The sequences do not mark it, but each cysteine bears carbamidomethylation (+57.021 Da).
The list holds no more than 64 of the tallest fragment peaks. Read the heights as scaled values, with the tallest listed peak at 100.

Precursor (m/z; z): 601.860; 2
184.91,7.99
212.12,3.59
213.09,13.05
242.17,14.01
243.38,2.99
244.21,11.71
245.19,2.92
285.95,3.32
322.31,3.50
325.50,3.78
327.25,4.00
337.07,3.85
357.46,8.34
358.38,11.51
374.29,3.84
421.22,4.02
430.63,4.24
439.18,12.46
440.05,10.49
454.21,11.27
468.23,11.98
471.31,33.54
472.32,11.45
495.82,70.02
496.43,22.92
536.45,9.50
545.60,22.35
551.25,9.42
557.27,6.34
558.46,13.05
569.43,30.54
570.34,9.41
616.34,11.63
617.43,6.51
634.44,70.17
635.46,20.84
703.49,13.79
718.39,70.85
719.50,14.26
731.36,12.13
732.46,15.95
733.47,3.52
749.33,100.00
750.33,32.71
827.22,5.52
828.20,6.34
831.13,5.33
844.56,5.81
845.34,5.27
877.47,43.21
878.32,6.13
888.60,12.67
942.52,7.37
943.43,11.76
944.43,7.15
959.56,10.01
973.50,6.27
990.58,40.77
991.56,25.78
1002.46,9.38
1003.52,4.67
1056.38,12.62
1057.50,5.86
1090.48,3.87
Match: LVLKDYPNLK - confident
PTMs: none
Molecular formula: C57H95N13O15
Calculated mass: 1201.7071 Da
Explained intensity: 67%
Backbone bonds with an ion: 9 of 9
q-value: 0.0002
Protein: Probable tRNA sulfurtransferase (thiI, O34595)
Protein's organism: Bacillus subtilis
Measured neutral mass: 1201.705 Da
Order not fixed by the main ion series: none
Ion assignments: y3 = 374.29 | y4 = 471.31 | y5 = 634.44 | y6 = 749.33 | y7 = 877.47 | y7++ = 439.18 | y8 = 990.58 | y8++ = 495.82 | y9++ = 545.60 | b2 = 213.09 | b5 = 569.43 | b6 = 732.46 | b8 = 943.43 | b9 = 1056.38 | y2-H2O = 242.17 | y6-H2O = 731.36 | y8-NH3 = 973.50 | y9-H2O++ = 536.45 | b5-H2O = 551.25 | b4 or y4-NH3 = 454.21 | y4 isotope = 472.32 | b5 isotope = 570.34 | y5 isotope = 635.46 | b6 isotope = 733.47 | y6 isotope = 750.33 | y7 isotope = 878.32 | b8 isotope = 944.43 | y8 isotope = 991.56 | b9 isotope = 1057.50

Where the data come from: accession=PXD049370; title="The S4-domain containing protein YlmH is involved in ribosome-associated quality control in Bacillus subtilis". The sample was sourced from Bacillus subtilis subsp. subtilis str. 168. Sample conditions: strain: 168; material: cells; medium: LB; extract: anti-FLAG affinity pull-down, in-gel tryptic digest. The sample was digested using trypsin. Instrument | Q Exactive Plus. Expect fragment mass errors of up to 0.5 m/z.